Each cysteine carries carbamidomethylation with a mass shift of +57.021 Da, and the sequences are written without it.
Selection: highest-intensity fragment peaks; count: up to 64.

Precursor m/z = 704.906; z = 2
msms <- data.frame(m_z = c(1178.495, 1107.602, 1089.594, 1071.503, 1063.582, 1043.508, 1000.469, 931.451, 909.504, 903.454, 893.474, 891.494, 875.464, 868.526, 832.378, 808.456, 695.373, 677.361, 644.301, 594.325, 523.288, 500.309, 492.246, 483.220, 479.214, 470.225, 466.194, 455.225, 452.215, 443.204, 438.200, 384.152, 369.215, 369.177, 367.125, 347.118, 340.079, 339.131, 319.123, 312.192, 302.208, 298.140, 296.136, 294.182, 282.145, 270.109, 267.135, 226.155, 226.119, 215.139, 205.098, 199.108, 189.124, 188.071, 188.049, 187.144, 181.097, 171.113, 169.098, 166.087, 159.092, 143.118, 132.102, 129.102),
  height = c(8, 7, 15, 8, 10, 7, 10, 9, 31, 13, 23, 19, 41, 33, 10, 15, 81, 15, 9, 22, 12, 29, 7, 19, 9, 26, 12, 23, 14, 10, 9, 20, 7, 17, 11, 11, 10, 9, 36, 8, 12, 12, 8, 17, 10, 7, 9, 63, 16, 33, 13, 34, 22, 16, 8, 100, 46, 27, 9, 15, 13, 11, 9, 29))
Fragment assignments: 132.102 -> y1, 171.113 -> y2-H2O, 187.144 -> a2, 189.124 -> y2, 215.139 -> b2, 294.182 -> b3-H2O, 298.140 -> internal-PAE, 302.208 -> y3, 312.192 -> b3, 369.177 -> internal-PAEA, 369.215 -> b7++, 470.225 -> internal-PAEAT, 500.309 -> y5, 523.288 -> internal-PKPAE, 594.325 -> internal-PKPAEA, 808.456 -> b8, 891.494 -> b9-H2O, 909.504 -> b9, 1089.594 -> b11-H2O, 1107.602 -> b11
Putative IDs:
#1 TLPKPAEATPTLGL - 99%
Modified residues: none; Elemental formula: C64H109N15O20; Monoisotopic mass: 1407.7973 Da; Backbone bonds with an ion: 8 of 13; Observed mass: 1407.797 Da; Peptide ends: one end was not made by the enzyme; Order not shown by the fragments: T1-L2, K4-E7, P10-T11

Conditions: The sample was sourced from Caenorhabditis elegans. The sample: strain: syp-4::ha(ie29); gfp::cosa-1(meIs8); genotype: HA-tagged SYP-4, GFP-tagged COSA-1; material: meiotic nuclei from germline; time: young adult (48 hours after L1); medium: peptone-enriched nematode growth medium with E. coli OP50; treatment: bait: anti-HA antibody (SYP-4::HA); extract: anti-HA immunoprecipitation, in-gel digestion. Proteins were subjected to digestion with chymotrypsin.